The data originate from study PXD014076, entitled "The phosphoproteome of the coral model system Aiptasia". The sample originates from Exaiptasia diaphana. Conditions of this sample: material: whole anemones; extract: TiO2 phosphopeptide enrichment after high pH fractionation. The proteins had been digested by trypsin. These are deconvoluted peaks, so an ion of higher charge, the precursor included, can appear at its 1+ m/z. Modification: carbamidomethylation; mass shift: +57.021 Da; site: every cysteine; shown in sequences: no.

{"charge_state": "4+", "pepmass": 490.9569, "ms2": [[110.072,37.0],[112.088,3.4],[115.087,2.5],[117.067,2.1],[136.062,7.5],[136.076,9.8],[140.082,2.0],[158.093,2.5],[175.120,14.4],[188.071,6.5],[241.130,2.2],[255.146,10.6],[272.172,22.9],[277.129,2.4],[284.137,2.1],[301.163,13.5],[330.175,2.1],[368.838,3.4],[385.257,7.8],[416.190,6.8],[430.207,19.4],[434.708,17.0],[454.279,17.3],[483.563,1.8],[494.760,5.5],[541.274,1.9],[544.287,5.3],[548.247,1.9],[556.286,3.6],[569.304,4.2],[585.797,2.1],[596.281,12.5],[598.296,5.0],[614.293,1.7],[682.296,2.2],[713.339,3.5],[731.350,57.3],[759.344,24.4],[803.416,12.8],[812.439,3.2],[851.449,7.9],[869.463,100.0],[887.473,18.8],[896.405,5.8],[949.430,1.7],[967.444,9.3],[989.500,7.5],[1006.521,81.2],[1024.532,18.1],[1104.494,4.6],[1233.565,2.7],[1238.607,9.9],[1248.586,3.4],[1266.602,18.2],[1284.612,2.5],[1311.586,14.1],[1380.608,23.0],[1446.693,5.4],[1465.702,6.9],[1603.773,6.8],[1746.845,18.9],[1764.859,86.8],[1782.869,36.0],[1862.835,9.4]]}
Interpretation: GSREPS[Phospho]YHGSRDS[Phospho]LPR [strong]; or GSREPS[Phospho]YHGS[Phospho]RDSLPR [very weak]
PTMs: phosphorylation on S6 and phosphorylation on S13
Calculated monoisotopic mass: 1959.7990 Da
Matched intensity: 50%
Backbone bonds with an ion: 7 of 15
From protein: G-protein coupled receptors family 1 profile domain-containing protein (A0A913X7H3)
Protein's organism: Exaiptasia diaphana
Order taken from the database: G1-R3, P5-Y7, G9-S13
Peak labels, assuming the first: 110.072 imm(H) | 112.088 imm(R-17) | 117.067 a2 | 136.076 imm(Y) | 158.093 y1-17 | 175.120 y1 | 255.146 y2-17 | 272.172 y2 | 284.137 b3-17 | 301.163 b3 | 368.838 y9^3 | 385.257 y3 | 416.190 GSRD internal | 430.207 b4 | 454.279 y4-98 | 569.304 y5-98 | 596.281 b6-98 | 759.344 b7-98 | 812.439 y7-98 | 869.463 y8-98 | 896.405 b8-98 | 949.430 y8-18 | 967.444 y8 | 1006.521 y9-98 | 1104.494 y9 | 1311.586 b12-98